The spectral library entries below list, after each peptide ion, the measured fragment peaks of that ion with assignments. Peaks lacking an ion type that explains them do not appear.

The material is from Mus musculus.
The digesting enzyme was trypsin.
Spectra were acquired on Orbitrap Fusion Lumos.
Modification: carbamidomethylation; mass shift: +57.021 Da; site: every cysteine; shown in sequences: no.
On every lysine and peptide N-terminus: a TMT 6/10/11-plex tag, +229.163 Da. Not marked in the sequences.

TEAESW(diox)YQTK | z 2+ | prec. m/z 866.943
picco 136.075: 526 = Y immonium
picco 230.170: 9999 = intact tag
picco 303.223: 514 = a1
picco 331.217: 1326 = b1
picco 376.275: 3254 = y1
picco 432.265: 654 = a2
picco 460.259: 3239 = b2
picco 477.322: 1821 = y2
picco 531.296: 1245 = b3
picco 605.381: 936 = y3
picco 632.344: 582 = a4
picco 660.338: 1584 = b4
picco 747.372: 622 = b5
picco 768.447: 680 = y4
picco 937.441: 500 = a6
picco 965.440: 1170 = b6
picco 969.482: 909 = y5-NH3
picco 1073.547: 543 = y6
picco 1128.504: 751 = b7
picco 1256.558: 807 = b8
Match confidence: 90%